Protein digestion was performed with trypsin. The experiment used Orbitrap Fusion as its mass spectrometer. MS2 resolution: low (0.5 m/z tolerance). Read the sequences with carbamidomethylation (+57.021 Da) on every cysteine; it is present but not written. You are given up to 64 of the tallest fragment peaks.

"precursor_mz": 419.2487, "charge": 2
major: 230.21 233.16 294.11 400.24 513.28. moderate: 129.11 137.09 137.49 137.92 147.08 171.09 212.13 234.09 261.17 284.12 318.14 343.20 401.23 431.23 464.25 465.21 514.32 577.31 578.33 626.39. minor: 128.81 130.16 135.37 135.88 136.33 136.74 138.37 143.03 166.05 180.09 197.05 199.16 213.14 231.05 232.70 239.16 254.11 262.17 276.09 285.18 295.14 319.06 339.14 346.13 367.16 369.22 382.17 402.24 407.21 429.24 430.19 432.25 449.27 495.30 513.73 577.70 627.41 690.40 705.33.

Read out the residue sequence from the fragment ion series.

Precursor m/z = 419.2487, charge = 2+, neutral mass = 836.483 Da.

y ions in order from the C-terminus, measured from water plus a proton (19.018):
y1 147.08: +128.06 = K/Q
y2 294.11: +147.03 = a mass that would fit F, or M(+15.99)
y3 407.21: +113.10 = L/I
y4 464.25: +57.04 = G
y5 577.31: +113.06 = L/I
y6 690.40: +113.09 = L/I
Subtract the last y ion from the whole peptide (MH+): 147.09 = F

b ions, from the N-terminus, starting at a proton (1.007):
b2 261.17: +260.16 = a gap (could be E + M, or F + L/I, or L/I + M(+15.99), or P + Y, in either order)
b4 431.23: +170.06 = a gap (could be A + V, or G + L/I, in either order)
How far from the last b ion to MH+ minus water? 388.25 = an open gap

These steps get as far as FLLGL<147.03>(K/Q), leaving the gaps open. L = Leu or Ile.

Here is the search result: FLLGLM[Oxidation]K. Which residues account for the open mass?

147.03 Da is M[Oxidation], whose residues add up to 147.035.
The whole peptide comes to 836.483 Da, against 836.483 measured.

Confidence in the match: very strong, 99%
Explained peaks: y1-H2O = 129.11, y1 = 147.08, a2 = 233.16, b2 = 261.17, y2-H2O = 276.09, y2 = 294.11, y3 = 407.21, b4 = 431.23, b4 iso1 = 432.25, y4 = 464.25, y4 iso1 = 465.21, y5 = 577.31, y6 = 690.40